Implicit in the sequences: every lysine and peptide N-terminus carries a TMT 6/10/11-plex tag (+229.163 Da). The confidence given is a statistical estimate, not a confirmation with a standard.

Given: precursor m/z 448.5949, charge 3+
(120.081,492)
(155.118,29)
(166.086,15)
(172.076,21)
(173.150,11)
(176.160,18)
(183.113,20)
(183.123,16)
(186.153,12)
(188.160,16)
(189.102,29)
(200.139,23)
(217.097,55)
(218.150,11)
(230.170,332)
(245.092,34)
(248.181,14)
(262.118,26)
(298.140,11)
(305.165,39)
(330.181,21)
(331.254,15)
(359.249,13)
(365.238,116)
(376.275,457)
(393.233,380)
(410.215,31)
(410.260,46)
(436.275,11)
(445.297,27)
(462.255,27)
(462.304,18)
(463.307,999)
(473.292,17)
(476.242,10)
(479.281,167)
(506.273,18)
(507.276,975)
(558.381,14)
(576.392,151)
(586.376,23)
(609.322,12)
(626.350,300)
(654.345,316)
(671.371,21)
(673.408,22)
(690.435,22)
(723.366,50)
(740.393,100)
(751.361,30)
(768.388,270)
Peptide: YNFNISK - 0.99
Modifications: only the fixed ones
Chemical formula: C57[13C]8H100N12[15N]2O16
Error: -1.6 ppm
Intensity explained: 88%
Bond coverage: 6 of 6
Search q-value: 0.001
Taxon: Drosophila melanogaster
Precursor neutral mass: 1342.763 Da
Ion assignments:
m/z 120.081: Imm-F
m/z 230.170: cleaved tag
m/z 262.118: internal-NF
m/z 359.249: y1-NH3
m/z 365.238: a1
m/z 376.275: y1
m/z 393.233: b1
m/z 445.297: y2-H2O
m/z 463.307: y2
m/z 479.281: a2
m/z 507.276: b2
m/z 558.381: y3-H2O
m/z 576.392: y3
m/z 626.350: a3
m/z 654.345: b3
m/z 673.408: y4-NH3
m/z 690.435: y4
m/z 740.393: a4
m/z 751.361: b4-NH3
m/z 768.388: b4

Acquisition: Sample from Drosophila melanogaster. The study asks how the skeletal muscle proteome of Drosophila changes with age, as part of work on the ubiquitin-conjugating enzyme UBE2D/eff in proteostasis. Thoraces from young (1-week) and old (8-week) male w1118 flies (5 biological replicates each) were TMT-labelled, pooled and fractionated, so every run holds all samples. Experimental condition: run type: fraction series; strain: w1118; material: thorax (skeletal muscle), male; mixed conditions: age 1 week and 8 weeks; fraction: 7. Digest: trypsin. Instrument used: Orbitrap Fusion. Fragmentation used: HCD.